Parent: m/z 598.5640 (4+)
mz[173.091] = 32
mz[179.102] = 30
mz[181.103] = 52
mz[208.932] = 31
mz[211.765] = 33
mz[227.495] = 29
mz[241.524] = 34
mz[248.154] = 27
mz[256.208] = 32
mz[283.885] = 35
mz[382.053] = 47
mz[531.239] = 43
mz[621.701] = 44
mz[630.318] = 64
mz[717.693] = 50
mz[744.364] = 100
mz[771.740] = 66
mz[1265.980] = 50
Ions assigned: 630.318: y6, 744.364: y7, 173.091: b2
Sequence: ATVASSSQKFQDLGVKNSEPAAR
Conf.: 60%

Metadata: The sample analysed here came from Mus musculus. The proteins were cleaved with trypsin. The data come from Q Exactive.